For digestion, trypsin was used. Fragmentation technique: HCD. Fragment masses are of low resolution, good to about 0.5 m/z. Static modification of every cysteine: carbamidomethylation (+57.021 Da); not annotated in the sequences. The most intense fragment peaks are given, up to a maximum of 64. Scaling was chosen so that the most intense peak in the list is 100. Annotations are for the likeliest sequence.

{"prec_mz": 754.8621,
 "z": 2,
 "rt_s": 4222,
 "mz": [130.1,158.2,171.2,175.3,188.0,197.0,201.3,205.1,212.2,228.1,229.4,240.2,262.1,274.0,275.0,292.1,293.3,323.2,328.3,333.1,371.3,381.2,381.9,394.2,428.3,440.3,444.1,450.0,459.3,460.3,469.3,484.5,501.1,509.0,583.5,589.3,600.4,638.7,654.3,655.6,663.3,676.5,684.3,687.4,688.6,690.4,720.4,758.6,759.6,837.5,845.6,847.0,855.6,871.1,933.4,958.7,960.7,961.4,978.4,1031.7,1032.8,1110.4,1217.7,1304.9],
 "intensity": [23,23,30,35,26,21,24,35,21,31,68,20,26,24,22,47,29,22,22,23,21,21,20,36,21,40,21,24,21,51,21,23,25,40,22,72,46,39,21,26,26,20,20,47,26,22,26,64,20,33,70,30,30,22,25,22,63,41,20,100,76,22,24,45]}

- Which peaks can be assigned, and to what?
  175.3 y1 +R, 600.4 y5, 687.4 y6 +S, 758.6 y7 +A, 845.6 y8 +S, 960.7 y9 +D, 1031.7 y10 +A, 1217.7 y11 +W, 1304.9 y12 +S, 205.1 b2 +GM(ox), 292.1 b3 +S, 158.2 y1-NH3, 469.3 y4-H2O, 583.5 y5-NH3, 274.0 b3-H2O, 460.3 b4-H2O, 759.6 y7 isotope, 1032.8 y10 isotope

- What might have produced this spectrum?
  GM(ox)SWADSASLQAIR
ID confidence: very strong, 99%
Next best: -